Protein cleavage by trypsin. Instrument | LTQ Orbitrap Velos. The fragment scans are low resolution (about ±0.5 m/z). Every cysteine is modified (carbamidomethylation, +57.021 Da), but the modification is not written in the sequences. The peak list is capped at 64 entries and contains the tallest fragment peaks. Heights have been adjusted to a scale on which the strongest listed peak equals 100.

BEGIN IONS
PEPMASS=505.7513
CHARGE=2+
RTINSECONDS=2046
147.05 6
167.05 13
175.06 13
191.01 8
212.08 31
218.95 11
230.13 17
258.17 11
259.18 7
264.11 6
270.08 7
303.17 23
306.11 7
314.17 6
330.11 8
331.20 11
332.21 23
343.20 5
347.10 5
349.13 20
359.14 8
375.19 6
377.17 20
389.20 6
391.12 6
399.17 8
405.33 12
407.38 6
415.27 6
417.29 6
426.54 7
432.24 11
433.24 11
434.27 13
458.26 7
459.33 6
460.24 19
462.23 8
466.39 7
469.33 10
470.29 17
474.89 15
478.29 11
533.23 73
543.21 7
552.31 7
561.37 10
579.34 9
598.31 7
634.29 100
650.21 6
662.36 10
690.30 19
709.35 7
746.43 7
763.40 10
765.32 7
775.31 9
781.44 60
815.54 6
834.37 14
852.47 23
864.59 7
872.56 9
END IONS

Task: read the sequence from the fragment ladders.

The precursor is at m/z 505.7513, its charge is 2+, and its neutral mass is 1009.488 Da.

For the y series, read from the C-terminus and start from water plus a proton (19.018):
y1 175.06: +156.04 = R
y2 303.17: +128.11 = K/Q
y3 432.24: +129.07 = E
y4 533.23: +100.99 = T
y5 634.29: +101.06 = T
y6 781.44: +147.15 = F
y7 852.47: +71.03 = A
Between the last y ion and the whole peptide (MH+): 158.03 = a gap that could be A + S, or G + T

b ions: N-terminus first, starting mass one proton (1.007):
b ion 230.13: +229.12 = a gap that could be D + N, or K/Q + T
b ion 377.17: +147.04 = F
b ion 478.29: +101.12 = T
b ion 579.34: +101.05 = T
Subtracting water and the last b ion from MH+: 413.14 = an unread stretch

These steps get as far as [158.03]AFTTE(K/Q)R, leaving the gaps open.

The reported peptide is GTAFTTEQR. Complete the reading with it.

158.03 = GT (calculated 158.069)
The peptide's calculated mass is 1009.483 Da.

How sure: confident
Interpreted peaks: 175.06: y1, 212.08: b3-18, 230.13: b3, 303.17: y2, 359.14: b4-18, 377.17: b4, 415.27: y3-17, 432.24: y3, 460.24: b5-18, 478.29: b5, 533.23: y4, 579.34: b6, 634.29: y5, 690.30: b7-18, 763.40: y6-18, 781.44: y6, 834.37: y7-18, 852.47: y7